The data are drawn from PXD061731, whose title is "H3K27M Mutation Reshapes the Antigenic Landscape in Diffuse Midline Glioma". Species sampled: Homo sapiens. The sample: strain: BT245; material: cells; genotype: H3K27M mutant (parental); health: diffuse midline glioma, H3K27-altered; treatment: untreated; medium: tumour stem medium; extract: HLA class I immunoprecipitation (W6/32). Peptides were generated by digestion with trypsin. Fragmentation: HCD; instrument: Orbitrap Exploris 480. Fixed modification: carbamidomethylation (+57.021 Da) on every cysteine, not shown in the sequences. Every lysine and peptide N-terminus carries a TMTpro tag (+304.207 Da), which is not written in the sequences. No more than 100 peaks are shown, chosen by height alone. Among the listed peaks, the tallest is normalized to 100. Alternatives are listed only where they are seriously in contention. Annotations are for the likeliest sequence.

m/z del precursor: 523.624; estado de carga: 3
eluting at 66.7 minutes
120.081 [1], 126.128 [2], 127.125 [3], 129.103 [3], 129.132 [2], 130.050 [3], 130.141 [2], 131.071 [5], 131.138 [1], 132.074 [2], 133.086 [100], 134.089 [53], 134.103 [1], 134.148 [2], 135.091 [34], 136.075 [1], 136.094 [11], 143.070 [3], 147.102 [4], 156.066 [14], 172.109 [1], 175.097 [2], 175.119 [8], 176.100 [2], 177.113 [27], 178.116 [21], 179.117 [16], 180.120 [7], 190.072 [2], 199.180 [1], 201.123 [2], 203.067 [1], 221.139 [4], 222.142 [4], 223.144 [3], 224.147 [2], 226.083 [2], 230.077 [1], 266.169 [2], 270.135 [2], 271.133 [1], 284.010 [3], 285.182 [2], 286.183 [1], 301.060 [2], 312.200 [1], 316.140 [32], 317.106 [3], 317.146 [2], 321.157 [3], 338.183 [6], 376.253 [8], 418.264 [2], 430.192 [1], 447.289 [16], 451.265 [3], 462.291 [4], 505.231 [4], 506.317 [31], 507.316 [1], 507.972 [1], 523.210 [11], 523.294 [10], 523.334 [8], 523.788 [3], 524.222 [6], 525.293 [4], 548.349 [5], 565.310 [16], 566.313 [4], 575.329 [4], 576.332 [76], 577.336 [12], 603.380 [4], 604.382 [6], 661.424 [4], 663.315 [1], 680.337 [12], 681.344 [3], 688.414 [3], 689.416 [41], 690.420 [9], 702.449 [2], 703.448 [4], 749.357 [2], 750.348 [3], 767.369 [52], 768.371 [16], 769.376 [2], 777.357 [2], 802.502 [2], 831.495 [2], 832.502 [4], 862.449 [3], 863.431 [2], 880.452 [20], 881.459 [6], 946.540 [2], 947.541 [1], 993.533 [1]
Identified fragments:
175.119	y1 +R
338.183	y2 +Y
451.265	y3 +I
565.310	y4 +N
680.337	y5 +D
767.369	y6 +S
880.452	y7 +L
993.533	y8 +I
376.253	b1 +A
447.289	b2 +A
576.332	b3 +E
689.416	b4 +I
802.502	b5 +L
321.157	y2-NH3
663.315	y5-NH3
749.357	y6-H2O
750.348	y6-NH3
862.449	y7-H2O
863.431	y7-NH3
661.424	a4
201.123	int LS
203.067	int SD
230.077	int DN
317.106	int SDN
430.192	int LSDN
136.075	imm(Y)
126.128	tag reporter
127.125	tag reporter
129.132	tag reporter
130.141	tag reporter
131.138	tag reporter
134.148	tag reporter
566.313	y4 13C
577.336	b3 13C
681.344	y5 13C
690.420	b4 13C
768.371	y6 13C
769.376	y6 13C2
881.459	y7 13C
Rank 1: AAEILSDNIYR
How sure: 0.99
Monoisotopic mass: 1567.8531 Da
Matched intensity: 41%
Cleavages seen: 10 of 10
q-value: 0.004
Source protein: Nebulin (NEB, P20929)
Residues: 3410-3420